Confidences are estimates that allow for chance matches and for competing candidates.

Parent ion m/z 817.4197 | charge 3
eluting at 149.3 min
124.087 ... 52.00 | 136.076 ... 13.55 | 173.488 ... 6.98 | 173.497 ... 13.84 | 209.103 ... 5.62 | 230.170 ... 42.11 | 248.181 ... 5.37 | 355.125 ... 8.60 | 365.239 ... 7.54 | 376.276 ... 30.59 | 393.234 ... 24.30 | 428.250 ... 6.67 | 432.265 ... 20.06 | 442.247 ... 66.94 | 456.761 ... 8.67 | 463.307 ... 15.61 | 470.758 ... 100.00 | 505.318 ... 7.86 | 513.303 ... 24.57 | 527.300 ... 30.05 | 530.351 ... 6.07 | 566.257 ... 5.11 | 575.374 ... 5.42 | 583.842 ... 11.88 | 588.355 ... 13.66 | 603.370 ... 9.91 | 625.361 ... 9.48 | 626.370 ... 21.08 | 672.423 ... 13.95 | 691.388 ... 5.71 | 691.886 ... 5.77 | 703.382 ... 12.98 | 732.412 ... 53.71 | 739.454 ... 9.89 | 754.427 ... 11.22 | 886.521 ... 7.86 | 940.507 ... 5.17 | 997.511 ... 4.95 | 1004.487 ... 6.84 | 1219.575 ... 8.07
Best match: [TMT6plex]-TTPPQQDMDGTYFLYSK[TMT6plex]
Match probability: 0.90
Runners-up: none found
Mods: a TMT 6/10/11-plex tag on the N-terminus and a TMT 6/10/11-plex tag on K17; Chemical formula: C105[13C]8H170N22[15N]2O34S; Calculated mass: 2449.2241 Da; Matched intensity: 25%; Cleavages seen: 8 of 16; From protein: IgG heavy chain (IGHG, L8B0T7); Protein positions: 422-438; Species: Sus scrofa; Stretches of unproven order: T1-T2, Q6-D7, M8-Y12, L14-Y15
Assignments:
136.076: Imm-Y
230.170: whole tag
376.276: y1
432.265: b2
463.307: y2
626.370: b4
739.454: y4
754.427: b5
886.521: y5
997.511: b7

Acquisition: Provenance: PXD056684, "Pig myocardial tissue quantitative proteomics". In terms of species, the sample is from Sus scrofa domesticus. Experimental condition: strain: Large White; material: myocardial tissue. Proteolysis was carried out with trypsin. These are HCD spectra acquired on Orbitrap Fusion.